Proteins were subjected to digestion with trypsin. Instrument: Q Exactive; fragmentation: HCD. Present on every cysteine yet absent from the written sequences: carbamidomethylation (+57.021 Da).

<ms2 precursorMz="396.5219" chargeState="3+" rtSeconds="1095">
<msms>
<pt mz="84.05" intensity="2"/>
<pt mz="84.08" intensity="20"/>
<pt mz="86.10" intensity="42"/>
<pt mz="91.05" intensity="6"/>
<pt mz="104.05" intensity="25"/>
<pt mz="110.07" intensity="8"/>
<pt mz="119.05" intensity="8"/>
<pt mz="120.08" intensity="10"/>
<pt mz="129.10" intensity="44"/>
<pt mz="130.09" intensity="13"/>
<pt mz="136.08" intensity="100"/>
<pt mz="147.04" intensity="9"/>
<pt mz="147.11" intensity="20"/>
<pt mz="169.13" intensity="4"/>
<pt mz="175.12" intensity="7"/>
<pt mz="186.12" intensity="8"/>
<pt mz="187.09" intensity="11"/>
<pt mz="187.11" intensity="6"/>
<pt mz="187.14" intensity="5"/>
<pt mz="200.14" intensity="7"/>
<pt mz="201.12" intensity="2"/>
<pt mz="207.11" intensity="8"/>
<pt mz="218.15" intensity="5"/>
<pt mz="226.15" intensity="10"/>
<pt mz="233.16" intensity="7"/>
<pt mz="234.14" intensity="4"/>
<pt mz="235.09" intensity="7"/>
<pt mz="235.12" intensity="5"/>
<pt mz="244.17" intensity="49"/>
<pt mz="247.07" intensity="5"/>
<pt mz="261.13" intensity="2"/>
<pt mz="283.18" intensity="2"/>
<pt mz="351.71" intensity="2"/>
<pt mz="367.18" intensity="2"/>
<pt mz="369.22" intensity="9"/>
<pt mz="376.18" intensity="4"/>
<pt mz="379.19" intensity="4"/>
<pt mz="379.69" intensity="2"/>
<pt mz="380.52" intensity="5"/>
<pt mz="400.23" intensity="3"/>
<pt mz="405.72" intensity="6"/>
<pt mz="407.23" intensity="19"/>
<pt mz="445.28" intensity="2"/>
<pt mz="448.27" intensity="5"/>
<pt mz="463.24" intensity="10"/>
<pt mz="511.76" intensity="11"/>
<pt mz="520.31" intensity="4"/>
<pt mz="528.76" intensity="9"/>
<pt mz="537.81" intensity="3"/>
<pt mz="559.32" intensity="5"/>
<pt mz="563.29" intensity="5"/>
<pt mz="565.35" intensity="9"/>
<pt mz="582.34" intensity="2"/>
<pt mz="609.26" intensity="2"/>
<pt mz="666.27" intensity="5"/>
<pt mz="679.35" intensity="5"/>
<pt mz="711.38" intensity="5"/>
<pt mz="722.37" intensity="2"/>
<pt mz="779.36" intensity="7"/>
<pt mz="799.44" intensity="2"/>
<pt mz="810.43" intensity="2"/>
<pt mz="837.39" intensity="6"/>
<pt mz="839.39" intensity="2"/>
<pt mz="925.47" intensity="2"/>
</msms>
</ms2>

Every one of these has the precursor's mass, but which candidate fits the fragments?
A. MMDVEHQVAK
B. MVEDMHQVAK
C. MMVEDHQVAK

Choice A (MMDVEHQVAK).

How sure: confident
Ion assignments: 84.05 [immonium E-H2O] | 84.08 [immonium K-NH3] | 104.05 [immonium M] | 110.07 [immonium H] | 129.10 [y1-H2O] | 130.09 [y1-NH3] | 147.11 [y1] | 200.14 [y2-H2O] | 201.12 [y2-NH3] | 218.15 [y2] | 235.09 [a2] | 405.72 [y7++] | 445.28 [y4] | 463.24 [y8++] | 528.76 [y9++] | 582.34 [y5] | 711.38 [y6] | 810.43 [y7] | 925.47 [y8]
Probably co-isolated: YGKDDSLYPK, charge 3, m/z 395.86; its peaks: 244.17 [y2] | 407.23 [y3] | 520.31 [y4] | 666.27 [b6] | 722.37 [y6] | 779.36 [b7]